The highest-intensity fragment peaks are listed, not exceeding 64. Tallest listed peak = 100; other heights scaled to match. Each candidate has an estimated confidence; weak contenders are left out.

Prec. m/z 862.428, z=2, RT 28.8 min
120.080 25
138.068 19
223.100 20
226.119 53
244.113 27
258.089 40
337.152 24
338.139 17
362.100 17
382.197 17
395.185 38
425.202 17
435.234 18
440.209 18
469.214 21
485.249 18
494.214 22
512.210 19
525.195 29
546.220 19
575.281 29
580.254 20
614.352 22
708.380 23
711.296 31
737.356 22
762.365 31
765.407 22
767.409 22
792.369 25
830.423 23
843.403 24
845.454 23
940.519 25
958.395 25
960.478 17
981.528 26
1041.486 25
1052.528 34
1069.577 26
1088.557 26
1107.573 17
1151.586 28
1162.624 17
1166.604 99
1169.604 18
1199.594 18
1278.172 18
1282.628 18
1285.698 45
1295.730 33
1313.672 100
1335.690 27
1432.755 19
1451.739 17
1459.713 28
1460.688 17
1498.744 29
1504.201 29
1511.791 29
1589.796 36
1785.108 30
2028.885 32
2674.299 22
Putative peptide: PQESIQRAAANFFSAS
Chance of being right: 99%
Not ruled out: -
PTMs: none
Calculated mass: 1722.8325 Da
Explained intensity: 34%
Backbone bonds with an ion: 9 of 15
Organism: Bos taurus
What each peak is:
120.080 25 immonium F
138.068 19 ?
223.100 20 ?
226.119 53 b2
244.113 27 ?
258.089 40 ?
337.152 24 b3-18
338.139 17 b3-17
362.100 17 ?
382.197 17 ?
395.185 38 ?
425.202 17 ?
435.234 18 ?
440.209 18 ?
469.214 21 ?
485.249 18 ?
494.214 22 ?
512.210 19 ?
525.195 29 ?
546.220 19 ?
575.281 29 b11-17^2+
580.254 20 ?
614.352 22 ?
708.380 23 ?
711.296 31 ?
737.356 22 ?
762.365 31 ?
765.407 22 b14-18^2+
767.409 22 ?
792.369 25 ?
830.423 23 ?
843.403 24 ?
845.454 23 ?
940.519 25 ?
958.395 25 ?
960.478 17 ?
981.528 26 b9
1041.486 25 y10
1052.528 34 b10
1069.577 26 ?
1088.557 26 ?
1107.573 17 ?
1151.586 28 y11-18
1162.624 17 ?
1166.604 99 b11
1169.604 18 y11
1199.594 18 ?
1278.172 18 ?
1282.628 18 y12
1285.698 45 ?
1295.730 33 ?
1313.672 100 b12
1335.690 27 ?
1432.755 19 a13
1451.739 17 ?
1459.713 28 ?
1460.688 17 b13
1498.744 29 y14
1504.201 29 ?
1511.791 29 ?
1589.796 36 ?
1785.108 30 ?
2028.885 32 ?
2674.299 22 ?

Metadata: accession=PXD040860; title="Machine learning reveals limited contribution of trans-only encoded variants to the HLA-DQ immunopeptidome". The biological source of the sample is Homo sapiens. Sample details: run type: fraction series; strain: IHW09013; material: HLA-homozygous B lymphoblastoid cells; medium: RPMI with 15% fetal bovine serum and sodium pyruvate; extract: HLA-DQ-bound peptides (SPVL3 antibody affinity eluate); fraction: RP-HPLC fraction 26. The spectra come from peptides that were not subjected to protease digestion. The instrument in this experiment was TripleTOF 5600.